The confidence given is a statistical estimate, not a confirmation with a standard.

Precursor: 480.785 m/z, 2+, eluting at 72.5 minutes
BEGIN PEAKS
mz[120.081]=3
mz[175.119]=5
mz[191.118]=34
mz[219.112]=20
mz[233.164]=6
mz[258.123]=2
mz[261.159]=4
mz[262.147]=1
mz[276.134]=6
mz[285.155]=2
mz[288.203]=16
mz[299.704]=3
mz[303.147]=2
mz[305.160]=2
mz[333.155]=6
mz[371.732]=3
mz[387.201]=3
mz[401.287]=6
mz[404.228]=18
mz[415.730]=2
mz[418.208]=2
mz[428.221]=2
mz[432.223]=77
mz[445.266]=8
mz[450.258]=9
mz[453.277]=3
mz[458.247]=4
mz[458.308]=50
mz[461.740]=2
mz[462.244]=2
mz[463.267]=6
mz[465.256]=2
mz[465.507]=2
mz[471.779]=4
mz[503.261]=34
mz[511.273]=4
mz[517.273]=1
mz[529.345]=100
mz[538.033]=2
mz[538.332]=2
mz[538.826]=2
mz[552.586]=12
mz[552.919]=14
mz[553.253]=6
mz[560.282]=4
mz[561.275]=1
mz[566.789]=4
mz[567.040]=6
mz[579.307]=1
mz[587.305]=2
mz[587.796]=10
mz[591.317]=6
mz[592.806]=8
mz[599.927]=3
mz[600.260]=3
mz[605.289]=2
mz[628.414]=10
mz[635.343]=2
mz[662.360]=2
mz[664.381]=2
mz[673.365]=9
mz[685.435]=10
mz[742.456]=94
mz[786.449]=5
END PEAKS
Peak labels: 175.119 -> y1, 288.203 -> y2, 401.287 -> y3, 458.308 -> y4, 529.345 -> y5, 628.414 -> y6, 685.435 -> y7, 742.456 -> y8, 371.732 -> y8 2+, 445.266 -> y9 2+, 219.112 -> b2, 276.134 -> b3, 333.155 -> b4, 432.223 -> b5, 503.261 -> b6, 560.282 -> b7, 673.365 -> b8, 786.449 -> b9, 258.123 -> b3-H2O, 191.118 -> a2, 305.160 -> a4, 404.228 -> a5, 471.779 -> p-H2O 2+, 285.155 -> internal-GGVA, 120.081 -> imm(F)
Rank 1: AFGGVAGILR
ID confidence: 99%
Molecular formula: C44H73N13O11; Calculated mass: 959.5553 Da; Matched intensity: 77%; Bond coverage: 9 of 9; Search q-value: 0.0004; Measured neutral mass: 959.555 Da

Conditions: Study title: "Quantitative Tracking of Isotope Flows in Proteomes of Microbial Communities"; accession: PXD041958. Recorded for this sample: organism: acid mine drainage microbial community; material: biofilm; time: time point 0; setting: laboratory bioreactor, 40 °C, aerobic. The peptides come from proteins digested with trypsin. Acquisition details: instrument LTQ Orbitrap Velos, fragmentation CID.